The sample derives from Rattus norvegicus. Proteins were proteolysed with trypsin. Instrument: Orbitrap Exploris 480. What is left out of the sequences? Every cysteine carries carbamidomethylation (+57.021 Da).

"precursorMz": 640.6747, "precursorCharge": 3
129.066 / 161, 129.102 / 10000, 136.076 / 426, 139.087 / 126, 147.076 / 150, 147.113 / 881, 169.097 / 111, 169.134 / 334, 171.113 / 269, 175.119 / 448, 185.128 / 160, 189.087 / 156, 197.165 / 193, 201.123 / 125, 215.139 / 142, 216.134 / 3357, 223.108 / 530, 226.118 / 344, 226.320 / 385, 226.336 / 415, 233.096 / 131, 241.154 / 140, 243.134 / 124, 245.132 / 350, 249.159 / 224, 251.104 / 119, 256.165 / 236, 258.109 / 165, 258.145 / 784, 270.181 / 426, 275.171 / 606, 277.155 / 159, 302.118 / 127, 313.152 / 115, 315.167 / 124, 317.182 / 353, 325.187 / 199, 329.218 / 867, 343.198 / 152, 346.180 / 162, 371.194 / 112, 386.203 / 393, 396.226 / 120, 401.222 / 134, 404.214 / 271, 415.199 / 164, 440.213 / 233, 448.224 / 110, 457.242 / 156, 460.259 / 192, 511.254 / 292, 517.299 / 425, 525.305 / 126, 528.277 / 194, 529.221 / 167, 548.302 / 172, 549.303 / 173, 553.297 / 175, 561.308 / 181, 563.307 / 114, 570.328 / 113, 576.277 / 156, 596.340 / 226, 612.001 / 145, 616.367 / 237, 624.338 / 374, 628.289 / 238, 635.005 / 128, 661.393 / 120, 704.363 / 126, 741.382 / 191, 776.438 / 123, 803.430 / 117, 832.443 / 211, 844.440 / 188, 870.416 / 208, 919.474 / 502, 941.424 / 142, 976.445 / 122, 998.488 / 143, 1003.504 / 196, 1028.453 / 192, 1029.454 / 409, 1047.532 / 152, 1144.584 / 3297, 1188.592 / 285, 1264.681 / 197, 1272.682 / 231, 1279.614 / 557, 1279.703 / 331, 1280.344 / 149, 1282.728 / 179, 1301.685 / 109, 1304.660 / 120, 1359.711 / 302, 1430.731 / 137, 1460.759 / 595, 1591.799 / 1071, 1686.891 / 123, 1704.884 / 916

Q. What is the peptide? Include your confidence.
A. SKLMTSKPQSSEVLEQK
Posterior probability: 0.99
Competing matches: none

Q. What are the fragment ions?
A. y(1)-H2O (129.102), y(1) (147.113), b(2) (216.134), y(2)-NH3 (258.145), y(2) (275.171), internal-PQS (313.152), internal-TSK (317.182), b(3) (329.218), internal-LMT (346.180), internal-LEQ (371.194), y(3)-H2O (386.203), y(3) (404.214), internal-MTSK (448.224), b(4) (460.259), y(4) (517.299), b(5) (561.308), y(5) (616.367), internal-PQSSEV (628.289), p-NH3^3+ (635.005), b(7) (776.438), y(7) (832.443), y(15)-NH3^2+ (844.440), y(8) (919.474), y(9) (1047.532), y(10) (1144.584), y(11) (1272.682), b(12) (1304.660), y(12) (1359.711), y(13) (1460.759), y(14) (1591.799), y(15) (1704.884)